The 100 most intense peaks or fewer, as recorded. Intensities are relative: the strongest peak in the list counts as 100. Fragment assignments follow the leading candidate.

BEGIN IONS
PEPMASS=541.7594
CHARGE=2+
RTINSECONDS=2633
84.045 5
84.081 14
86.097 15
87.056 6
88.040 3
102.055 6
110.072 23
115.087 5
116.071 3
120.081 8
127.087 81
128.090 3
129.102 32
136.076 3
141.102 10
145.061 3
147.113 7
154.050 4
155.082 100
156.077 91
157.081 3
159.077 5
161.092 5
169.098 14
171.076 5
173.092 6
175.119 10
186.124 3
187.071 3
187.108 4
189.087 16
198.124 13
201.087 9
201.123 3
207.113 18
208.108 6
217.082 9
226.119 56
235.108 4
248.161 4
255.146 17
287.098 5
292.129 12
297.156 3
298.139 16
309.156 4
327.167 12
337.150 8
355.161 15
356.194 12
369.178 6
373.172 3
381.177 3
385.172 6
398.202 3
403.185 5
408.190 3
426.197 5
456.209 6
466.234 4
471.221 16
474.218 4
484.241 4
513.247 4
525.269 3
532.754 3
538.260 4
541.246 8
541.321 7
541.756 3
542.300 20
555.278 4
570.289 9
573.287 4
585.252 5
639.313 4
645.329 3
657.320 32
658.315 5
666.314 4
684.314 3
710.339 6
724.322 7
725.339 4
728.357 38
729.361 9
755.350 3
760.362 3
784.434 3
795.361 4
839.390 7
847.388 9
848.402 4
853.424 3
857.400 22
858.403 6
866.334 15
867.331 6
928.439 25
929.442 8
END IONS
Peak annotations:
156.077,y1
255.146,y2
356.194,y3
471.221,y4
570.289,y5
657.320,y6
728.357,y7
857.400,y8
928.439,y9
513.247,y10 2+
155.082,b2
226.119,b3
355.161,b4
426.197,b5
639.313,y6-H2O
839.390,y8-H2O
208.108,b3-H2O
337.150,b4-H2O
408.190,b5-H2O
127.087,a2
198.124,a3
327.167,a4
398.202,a5
532.754,parent-H2O 2+
541.756,parent 2+
141.102,int PA-CO
159.077,int AS
169.098,int PA
173.092,int AE-CO
187.108,int SV
189.087,int DT-CO
201.087,int AE
201.123,int TV
217.082,int DT
298.139,int PAE
369.178,int PAEA
373.172,int ASVD
403.185,int SVDT
456.209,int PAEAS
555.278,int PAEASV
84.045,imm(E-H2O)
88.040,imm(D)
102.055,imm(E)
110.072,imm(H)
128.090,a2 iso1
157.081,y1 iso1
729.361,y7 iso1
858.403,y8 iso1
929.442,y9 iso1
What it could be:
  GPAEASVDTVH (prob. 99%)
Modified residues: none
Monoisotopic mass: 1081.5040 Da
Precursor error: +0.2 ppm
Intensity explained: 70%
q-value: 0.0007
Protein's organism: Arabidopsis thaliana
Neutral mass: 1081.504 Da

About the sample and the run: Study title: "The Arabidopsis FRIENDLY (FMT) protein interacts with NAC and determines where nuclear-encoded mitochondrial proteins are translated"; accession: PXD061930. The sample was prepared from Arabidopsis thaliana. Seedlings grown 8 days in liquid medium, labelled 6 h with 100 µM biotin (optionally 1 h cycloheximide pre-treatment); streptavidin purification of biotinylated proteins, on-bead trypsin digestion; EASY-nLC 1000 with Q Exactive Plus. Sample details: material: seedlings; time: 8 days growth, 6 h biotin labelling; medium: liquid medium; extract: streptavidin-purified biotinylated proteins, on-bead trypsin digest. Digested with trypsin. Source instrument: Q Exactive Plus.